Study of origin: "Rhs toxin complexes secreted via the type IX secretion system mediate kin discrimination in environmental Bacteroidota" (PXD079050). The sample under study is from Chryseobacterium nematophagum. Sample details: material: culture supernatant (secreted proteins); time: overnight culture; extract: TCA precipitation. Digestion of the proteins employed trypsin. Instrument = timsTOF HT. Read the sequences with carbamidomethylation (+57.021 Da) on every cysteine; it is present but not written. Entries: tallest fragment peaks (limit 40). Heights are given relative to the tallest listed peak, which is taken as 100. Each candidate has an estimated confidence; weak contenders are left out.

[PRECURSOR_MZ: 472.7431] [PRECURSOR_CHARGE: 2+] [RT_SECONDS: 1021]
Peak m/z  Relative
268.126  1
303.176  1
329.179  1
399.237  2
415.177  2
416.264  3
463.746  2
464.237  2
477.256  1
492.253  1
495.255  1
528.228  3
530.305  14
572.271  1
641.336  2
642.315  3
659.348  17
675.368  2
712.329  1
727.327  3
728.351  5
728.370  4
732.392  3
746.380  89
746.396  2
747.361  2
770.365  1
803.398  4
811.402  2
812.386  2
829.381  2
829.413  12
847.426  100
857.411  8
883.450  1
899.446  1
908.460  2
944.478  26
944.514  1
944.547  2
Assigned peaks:
268.126 b3-H2O
303.176 y2
399.237 y3-NH3
415.177 b4
416.264 y3
463.746 precursor-H2O++
464.237 precursor-NH3++
530.305 y4
641.336 y5-H2O
642.315 b6
659.348 y5
728.370 y6-H2O
746.380 y6
770.365 b7
829.413 y7-H2O
847.426 y7
944.478 precursor
Top hit: PTSENLQR (confidence 99%)
Theoretical neutral mass: 943.4723 Da | Precursor error: -0.7 ppm | Share of listed intensity explained: 84% | Protein match: DUF4377 domain-containing protein (D1632_17330, A0A3M7L5R5) | Position in protein: 30-37 | Termini: one end was not made by the enzyme | Residues the ladder does not order: none